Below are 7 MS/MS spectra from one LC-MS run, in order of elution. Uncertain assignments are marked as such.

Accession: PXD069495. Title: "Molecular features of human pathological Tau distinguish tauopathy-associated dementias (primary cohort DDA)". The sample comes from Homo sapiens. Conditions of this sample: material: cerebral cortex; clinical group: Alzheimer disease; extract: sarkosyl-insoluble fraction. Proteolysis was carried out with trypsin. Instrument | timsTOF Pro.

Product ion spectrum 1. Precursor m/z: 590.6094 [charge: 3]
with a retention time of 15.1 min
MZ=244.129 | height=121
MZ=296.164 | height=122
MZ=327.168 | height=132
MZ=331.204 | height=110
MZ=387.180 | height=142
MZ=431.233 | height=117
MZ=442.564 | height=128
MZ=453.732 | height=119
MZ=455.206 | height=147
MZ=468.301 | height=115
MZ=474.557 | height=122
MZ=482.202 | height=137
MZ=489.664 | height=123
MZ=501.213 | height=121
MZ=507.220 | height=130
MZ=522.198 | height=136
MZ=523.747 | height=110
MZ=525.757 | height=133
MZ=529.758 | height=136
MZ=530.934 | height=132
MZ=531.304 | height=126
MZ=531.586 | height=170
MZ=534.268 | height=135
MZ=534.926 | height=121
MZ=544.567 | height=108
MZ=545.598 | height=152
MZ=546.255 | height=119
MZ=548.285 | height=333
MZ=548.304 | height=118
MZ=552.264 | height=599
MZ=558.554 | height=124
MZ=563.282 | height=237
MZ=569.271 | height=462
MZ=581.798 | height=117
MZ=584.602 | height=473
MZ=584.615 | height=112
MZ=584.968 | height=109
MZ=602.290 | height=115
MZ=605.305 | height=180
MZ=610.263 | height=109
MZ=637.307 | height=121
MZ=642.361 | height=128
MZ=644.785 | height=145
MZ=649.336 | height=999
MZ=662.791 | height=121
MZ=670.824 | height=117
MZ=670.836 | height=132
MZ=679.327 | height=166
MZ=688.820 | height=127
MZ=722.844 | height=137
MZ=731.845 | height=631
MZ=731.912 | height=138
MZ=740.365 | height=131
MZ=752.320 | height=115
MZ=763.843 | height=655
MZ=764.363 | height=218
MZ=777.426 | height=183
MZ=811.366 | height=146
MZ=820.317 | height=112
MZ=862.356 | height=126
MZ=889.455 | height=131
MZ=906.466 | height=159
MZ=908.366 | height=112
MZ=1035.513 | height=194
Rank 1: DKSQM(ox)EEEKTEMIR (confidence 0.90)
Backbone bonds with an ion: 7 of 13
From protein: 1-phosphatidylinositol 4,5-bisphosphate phosphodiesterase beta-1 (PLCB1, Q9NQ66)
Residues: 1087-1100
Measured neutral mass: 1768.806 Da
Matched peaks: 244.13: b2; 548.29: y4; 552.26: y13+++; 569.27: prec-CH4SO+++; 584.60: prec-H2O+++; 649.34: y5; 731.85: y12-CH4SO++; 763.84: y12++; 777.43: y6; 906.47: y7; 1035.51: y8

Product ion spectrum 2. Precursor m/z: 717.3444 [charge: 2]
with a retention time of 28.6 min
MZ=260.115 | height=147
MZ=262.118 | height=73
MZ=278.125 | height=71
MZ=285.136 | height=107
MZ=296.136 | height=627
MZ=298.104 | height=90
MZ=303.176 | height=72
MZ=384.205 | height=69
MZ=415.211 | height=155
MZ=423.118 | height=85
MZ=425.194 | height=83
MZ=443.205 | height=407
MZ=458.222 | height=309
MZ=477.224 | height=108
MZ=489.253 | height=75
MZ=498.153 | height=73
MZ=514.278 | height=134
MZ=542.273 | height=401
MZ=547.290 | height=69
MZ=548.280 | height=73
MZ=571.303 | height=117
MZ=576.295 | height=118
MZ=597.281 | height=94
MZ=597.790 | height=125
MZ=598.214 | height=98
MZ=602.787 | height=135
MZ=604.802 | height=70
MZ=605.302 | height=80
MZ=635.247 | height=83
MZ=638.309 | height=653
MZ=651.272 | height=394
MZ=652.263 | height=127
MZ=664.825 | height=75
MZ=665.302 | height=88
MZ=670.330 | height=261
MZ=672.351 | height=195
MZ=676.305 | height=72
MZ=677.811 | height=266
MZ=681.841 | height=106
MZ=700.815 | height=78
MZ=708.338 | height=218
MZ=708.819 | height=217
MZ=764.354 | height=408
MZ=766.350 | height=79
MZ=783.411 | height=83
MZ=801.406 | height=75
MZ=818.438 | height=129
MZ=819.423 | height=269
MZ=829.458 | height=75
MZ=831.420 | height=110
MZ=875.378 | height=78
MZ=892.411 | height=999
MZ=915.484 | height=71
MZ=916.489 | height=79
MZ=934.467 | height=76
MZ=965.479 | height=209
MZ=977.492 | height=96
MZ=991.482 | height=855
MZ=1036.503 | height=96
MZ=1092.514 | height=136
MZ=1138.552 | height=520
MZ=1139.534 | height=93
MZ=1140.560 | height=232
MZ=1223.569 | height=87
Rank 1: GTHFVQLC(pam)C(pam)QR (confidence 0.99)
Backbone bonds with an ion: 8 of 10
From protein: Methylcrotonoyl-CoA carboxylase beta chain, mitochondrial (MCCC2, Q9HCC0)
Residues: 384-394
Measured neutral mass: 1432.674 Da
Matched peaks: 278.13: b3-H2O; 285.14: int HF; 296.14: b3; 303.18: y2; 384.21: int HFV; 415.21: a4; 425.19: b4-H2O; 443.21: b4; 477.22: y3; 514.28: a5; 542.27: b5; 638.31: y9++; 651.27: y4; 670.33: b6; 708.34: prec-H2O++; 764.35: y5; 783.41: b7; 875.38: y6-NH3; 892.41: y6; 991.48: y7; 1138.55: y8

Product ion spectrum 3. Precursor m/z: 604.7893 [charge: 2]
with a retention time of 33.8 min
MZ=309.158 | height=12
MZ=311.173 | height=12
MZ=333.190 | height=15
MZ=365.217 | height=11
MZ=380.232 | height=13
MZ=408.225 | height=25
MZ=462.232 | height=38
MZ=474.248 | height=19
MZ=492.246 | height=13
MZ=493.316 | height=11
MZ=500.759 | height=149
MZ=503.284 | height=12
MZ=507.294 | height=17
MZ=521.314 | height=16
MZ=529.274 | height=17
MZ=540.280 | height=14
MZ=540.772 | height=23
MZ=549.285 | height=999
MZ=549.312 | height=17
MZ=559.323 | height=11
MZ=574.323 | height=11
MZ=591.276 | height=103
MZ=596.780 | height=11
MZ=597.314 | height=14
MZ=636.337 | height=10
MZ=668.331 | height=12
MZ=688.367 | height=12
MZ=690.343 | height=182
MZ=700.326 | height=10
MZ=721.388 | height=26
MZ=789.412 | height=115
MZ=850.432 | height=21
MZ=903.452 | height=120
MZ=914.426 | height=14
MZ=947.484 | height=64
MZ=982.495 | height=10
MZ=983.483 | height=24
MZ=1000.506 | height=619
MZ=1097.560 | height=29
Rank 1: M(ox)NPEFADQIK (confidence 0.90)
Backbone bonds with an ion: 5 of 9
From protein: ERC protein 2 (ERC2, O15083)
Residues: 697-706
Measured neutral mass: 1207.564 Da
Matched peaks: 474.25: y8++; 503.28: y4; 574.32: y5; 721.39: y6; 850.43: y7; 947.48: y8

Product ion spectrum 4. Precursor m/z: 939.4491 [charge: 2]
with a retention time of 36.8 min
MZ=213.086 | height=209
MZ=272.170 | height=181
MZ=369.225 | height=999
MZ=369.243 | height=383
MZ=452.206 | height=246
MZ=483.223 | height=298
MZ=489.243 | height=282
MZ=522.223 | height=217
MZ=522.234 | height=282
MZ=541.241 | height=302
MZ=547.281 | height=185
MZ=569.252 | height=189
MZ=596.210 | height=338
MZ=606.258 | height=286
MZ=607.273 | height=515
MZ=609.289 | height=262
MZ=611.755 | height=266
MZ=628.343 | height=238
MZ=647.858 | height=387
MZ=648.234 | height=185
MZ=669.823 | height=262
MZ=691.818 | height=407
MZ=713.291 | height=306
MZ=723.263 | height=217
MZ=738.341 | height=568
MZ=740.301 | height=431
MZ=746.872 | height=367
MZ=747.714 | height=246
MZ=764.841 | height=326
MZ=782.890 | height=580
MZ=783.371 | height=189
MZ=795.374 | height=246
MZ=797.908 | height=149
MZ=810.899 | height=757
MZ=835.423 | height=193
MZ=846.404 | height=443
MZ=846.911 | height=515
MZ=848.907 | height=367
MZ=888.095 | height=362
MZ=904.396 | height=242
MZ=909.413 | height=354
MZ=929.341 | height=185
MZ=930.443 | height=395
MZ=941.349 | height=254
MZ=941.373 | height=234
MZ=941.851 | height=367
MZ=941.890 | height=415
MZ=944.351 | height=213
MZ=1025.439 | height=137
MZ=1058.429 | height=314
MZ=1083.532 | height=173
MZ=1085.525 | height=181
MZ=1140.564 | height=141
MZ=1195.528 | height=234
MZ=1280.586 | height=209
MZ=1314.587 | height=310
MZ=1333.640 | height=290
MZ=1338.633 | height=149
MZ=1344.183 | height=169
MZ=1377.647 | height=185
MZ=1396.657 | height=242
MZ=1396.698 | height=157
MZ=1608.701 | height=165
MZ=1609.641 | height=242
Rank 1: GEAGPAGPTGPAGEC(pam)SVPPR (confidence 0.90)
Backbone bonds with an ion: 8 of 19
From protein: Complement C1q tumor necrosis factor-related protein 5 (C1QTNF5, Q9BXJ0)
Residues: 84-103
Measured neutral mass: 1876.884 Da
Matched peaks: 272.17: y2; 369.23: y3; 483.22: b6; 522.23: b7-H2O; 669.82: y13++; 738.34: b9; 795.37: b10; 810.90: y17++; 846.40: y18++; 846.91: y18++ 13C; 930.44: prec-H2O++; 1083.53: y10; 1140.56: y11; 1338.63: y13; 1377.65: y14-H2O

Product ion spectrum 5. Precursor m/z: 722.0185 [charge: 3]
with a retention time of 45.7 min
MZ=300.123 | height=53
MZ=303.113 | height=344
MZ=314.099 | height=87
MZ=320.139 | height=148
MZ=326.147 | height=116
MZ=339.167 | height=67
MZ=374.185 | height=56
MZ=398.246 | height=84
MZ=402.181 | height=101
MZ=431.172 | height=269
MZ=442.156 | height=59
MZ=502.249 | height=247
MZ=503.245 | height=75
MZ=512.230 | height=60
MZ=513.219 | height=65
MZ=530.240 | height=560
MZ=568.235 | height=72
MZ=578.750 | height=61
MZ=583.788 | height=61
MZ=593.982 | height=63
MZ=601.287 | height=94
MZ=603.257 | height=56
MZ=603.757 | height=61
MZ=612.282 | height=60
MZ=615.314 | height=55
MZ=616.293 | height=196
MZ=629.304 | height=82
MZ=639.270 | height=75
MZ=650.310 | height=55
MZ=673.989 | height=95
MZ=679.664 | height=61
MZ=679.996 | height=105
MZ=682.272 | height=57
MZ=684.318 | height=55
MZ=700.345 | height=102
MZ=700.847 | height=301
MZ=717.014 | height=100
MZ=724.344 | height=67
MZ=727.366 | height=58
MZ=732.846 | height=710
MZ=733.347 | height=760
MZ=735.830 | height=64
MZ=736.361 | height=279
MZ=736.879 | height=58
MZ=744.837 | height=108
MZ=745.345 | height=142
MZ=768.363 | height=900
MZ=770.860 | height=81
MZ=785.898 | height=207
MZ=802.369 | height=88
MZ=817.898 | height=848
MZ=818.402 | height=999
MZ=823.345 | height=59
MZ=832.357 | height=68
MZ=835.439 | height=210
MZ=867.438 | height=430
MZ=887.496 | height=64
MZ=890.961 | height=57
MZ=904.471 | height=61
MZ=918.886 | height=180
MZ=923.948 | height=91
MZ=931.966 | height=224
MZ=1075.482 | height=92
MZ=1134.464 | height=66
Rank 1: AGC(pam)QVVAPSDMM(ox)DGRVEAIK (confidence 0.50); AGC(pam)QVVAPSDM(ox)MDGRVEAIK (confidence 0.40)
From protein: Delta-aminolevulinic acid dehydratase (ALAD, P13716)
Residues: 160-179
Measured neutral mass: 2163.034 Da
Matched peaks, assuming the first: 303.11: b3; 402.18: int C(pam)QV; 431.17: b4; 502.25: a5; 512.23: b5-H2O; 513.22: b5-NH3; 530.24: b5; 612.28: b6-NH3; 629.30: b6; 684.32: y12++; 700.35: b7; 700.85: y13-CH4SO++; 732.85: y13++; 733.35: y13++ 13C; 736.36: y14-CH4SO++; 768.36: y14++; 785.90: y15-CH4SO++; 817.90: y15++; 818.40: y15++ 13C; 835.44: y16-CH4SO++; 867.44: y16++; 887.50: y8

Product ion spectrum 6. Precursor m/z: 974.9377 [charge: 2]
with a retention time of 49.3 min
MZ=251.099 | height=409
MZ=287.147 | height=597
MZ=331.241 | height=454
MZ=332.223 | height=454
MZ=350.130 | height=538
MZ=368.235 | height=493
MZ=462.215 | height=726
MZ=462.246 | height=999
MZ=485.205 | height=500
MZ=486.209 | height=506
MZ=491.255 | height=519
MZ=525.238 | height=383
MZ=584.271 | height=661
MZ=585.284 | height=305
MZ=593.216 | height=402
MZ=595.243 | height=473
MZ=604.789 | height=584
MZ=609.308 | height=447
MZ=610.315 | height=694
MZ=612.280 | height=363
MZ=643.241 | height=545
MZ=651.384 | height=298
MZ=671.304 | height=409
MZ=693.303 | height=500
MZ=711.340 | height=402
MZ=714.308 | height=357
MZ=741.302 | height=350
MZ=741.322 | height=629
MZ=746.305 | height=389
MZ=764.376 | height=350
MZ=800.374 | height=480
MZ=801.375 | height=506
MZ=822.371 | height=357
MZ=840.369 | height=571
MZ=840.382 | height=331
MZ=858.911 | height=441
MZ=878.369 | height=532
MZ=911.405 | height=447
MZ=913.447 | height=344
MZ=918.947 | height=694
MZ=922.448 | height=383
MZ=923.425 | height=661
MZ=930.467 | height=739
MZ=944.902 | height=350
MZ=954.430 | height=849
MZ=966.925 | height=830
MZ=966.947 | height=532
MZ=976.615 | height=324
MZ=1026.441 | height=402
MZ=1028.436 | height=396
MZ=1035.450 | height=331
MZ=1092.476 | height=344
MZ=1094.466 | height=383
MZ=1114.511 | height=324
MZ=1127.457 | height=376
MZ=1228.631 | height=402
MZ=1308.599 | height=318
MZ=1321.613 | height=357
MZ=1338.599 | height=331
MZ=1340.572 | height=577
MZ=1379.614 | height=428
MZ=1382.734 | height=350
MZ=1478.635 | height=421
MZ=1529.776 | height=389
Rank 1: FSDYVEVADAQDYDRR (confidence 0.90)
Backbone bonds with an ion: 6 of 15
From protein: Phosphatase and actin regulator 1 (PHACTR1, Q9C0D0)
Residues: 522-537
Measured neutral mass: 1947.861 Da
Matched peaks: 350.13: b3; 604.79: y10++; 609.31: y4; 741.30: b6; 800.37: y13++; 822.37: b7-H2O; 840.38: b7; 911.41: b8; 923.43: y7; 1026.44: b9; 1092.48: y9-NH3; 1340.57: b12

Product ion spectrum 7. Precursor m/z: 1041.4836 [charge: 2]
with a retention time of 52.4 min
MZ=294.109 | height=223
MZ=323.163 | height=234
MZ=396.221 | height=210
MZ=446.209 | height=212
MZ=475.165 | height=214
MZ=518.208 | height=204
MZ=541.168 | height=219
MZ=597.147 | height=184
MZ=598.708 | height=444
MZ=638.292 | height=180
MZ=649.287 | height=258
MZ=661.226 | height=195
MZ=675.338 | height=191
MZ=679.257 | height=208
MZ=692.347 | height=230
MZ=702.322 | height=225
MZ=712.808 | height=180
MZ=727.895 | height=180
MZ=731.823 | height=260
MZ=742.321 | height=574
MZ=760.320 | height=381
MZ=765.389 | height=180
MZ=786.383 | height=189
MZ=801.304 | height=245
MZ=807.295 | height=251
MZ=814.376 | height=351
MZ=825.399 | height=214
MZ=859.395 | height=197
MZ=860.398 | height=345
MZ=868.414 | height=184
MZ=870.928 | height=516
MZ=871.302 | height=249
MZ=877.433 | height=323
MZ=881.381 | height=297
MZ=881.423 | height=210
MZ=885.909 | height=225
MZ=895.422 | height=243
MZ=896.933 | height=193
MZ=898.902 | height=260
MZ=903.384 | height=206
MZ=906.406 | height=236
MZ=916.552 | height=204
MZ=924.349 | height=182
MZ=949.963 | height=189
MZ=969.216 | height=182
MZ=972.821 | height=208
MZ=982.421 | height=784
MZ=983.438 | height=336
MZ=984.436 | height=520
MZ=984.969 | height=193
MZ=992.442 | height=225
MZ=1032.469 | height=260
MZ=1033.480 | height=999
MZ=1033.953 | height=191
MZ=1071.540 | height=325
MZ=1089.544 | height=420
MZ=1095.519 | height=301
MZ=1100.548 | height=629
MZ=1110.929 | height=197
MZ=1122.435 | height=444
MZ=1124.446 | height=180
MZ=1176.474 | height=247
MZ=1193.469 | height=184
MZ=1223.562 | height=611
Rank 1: AC(pam)NDATLVQITSNM(ox)DSVGR (confidence 0.90)
Backbone bonds with an ion: 6 of 18
From protein: Guanine nucleotide-binding protein subunit beta-4 (GNB4, Q9HAV0)
Residues: 24-42
Measured neutral mass: 2080.953 Da
Matched peaks: 475.17: b4; 742.32: b7-H2O; 760.32: b7; 859.40: b8; 881.38: y8; 982.42: y9; 1032.47: prec-H2O++; 1095.52: y10; 1100.55: b10; 1223.56: y11